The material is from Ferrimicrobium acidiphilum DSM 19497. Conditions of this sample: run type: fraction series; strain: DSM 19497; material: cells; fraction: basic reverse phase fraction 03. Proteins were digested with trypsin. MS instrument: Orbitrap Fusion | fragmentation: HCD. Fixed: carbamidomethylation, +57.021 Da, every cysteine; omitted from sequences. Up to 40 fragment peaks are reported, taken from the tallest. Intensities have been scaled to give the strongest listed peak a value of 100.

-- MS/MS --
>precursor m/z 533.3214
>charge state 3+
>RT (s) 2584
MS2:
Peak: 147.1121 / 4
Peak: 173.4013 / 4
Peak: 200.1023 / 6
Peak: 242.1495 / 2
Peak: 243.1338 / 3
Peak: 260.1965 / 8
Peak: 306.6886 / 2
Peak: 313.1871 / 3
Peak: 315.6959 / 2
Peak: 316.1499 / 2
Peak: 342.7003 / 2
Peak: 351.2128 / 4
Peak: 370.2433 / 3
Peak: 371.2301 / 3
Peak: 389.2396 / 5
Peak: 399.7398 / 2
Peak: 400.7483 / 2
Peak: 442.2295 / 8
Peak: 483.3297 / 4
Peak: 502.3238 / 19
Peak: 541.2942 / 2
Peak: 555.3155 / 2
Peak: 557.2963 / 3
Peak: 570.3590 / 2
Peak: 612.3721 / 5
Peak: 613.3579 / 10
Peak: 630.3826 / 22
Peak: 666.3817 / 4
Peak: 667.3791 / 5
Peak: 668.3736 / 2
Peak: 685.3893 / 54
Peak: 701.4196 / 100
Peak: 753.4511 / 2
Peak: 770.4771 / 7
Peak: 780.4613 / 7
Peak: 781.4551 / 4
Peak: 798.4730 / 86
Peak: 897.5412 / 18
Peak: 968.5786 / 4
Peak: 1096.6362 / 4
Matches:
1. KLQLSDLVAQLEIK [0.99]
Monoisotopic mass: 1596.9451 Da
Mass error: -1.7 ppm
Intensity explained: 94%
Species: Ferrimicrobium acidiphilum
Measured neutral mass: 1596.942 Da
Order taken from the database: K1-Q3
Ions assigned:
- y(1)+, 147.1121
- internal-AQ, 200.1023
- internal-LQ, 242.1495
- internal-LE, 243.1338
- y(2)+, 260.1965
- y(5)-H2O++, 306.6886
- internal-AQL, 313.1871
- y(5)++, 315.6959
- internal-LSD, 316.1499
- y(6)-NH3++, 342.7003
- y(6)++, 351.2128
- b(3)+, 370.2433
- y(3)-H2O+, 371.2301
- y(3)+, 389.2396
- b(7)++, 399.7398
- y(7)++, 400.7483
- internal-AQLE, 442.2295
- b(4)+, 483.3297
- y(4)+, 502.3238
- b(5)+, 570.3590
- y(5)-H2O+, 612.3721
- y(5)-NH3+, 613.3579
- y(5)+, 630.3826
- b(6)-H2O+, 667.3791
- b(6)+, 685.3893
- y(6)+, 701.4196
- a(7)+, 770.4771
- b(7)-H2O+, 780.4613
- b(7)+, 798.4730
- b(8)+, 897.5412
- b(9)+, 968.5786
- b(10)+, 1096.6362